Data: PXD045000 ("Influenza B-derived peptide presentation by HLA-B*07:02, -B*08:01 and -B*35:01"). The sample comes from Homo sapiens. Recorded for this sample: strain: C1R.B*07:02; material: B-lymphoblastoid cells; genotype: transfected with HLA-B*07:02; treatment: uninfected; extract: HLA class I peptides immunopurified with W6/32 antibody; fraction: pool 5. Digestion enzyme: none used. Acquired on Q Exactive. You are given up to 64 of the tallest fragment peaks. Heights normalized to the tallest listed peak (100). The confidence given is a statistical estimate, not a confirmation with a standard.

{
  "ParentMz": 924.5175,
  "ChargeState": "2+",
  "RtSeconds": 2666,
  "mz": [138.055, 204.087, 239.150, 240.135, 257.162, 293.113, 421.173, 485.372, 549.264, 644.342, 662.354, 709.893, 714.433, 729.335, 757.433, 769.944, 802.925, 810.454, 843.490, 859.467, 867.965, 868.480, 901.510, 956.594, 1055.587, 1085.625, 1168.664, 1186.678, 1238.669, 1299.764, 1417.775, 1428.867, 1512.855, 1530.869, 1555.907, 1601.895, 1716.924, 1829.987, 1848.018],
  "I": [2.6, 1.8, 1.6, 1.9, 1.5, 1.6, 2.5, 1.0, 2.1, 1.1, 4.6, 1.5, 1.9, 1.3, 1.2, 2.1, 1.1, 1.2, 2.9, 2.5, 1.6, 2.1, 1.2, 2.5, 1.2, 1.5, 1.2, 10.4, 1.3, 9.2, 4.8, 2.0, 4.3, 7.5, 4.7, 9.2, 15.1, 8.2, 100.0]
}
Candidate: YEQKITELRQKLADL
Confidence in the match: confident
Precursor mass error: +2.8 ppm | Intensity explained: 85% | Bond coverage: 11 of 14 | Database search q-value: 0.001 | Neutral mass: 1847.020 Da | Order taken from the database: Y1-E2, R9-K11
Labelled peaks: {"1848.02": "prec", "1716.92": "b(14)", "1186.68": "y(10)", "1601.90": "b(13)", "1299.76": "y(11)", "1530.87": "b(12)", "1417.78": "b(11)", "1555.91": "y(13)", "662.35": "b(5)", "1512.86": "b(12)-H2O", "843.49": "y(7)", "956.59": "y(8)", "421.17": "b(3)", "549.26": "b(4)", "769.94": "y(13)-NH3^2", "714.43": "y(12)^2", "293.11": "b(2)", "1085.63": "y(9)", "257.16": "internal QK", "757.43": "b(12)-NH3^2", "1168.66": "y(10)-H2O", "644.34": "b(5)-H2O"}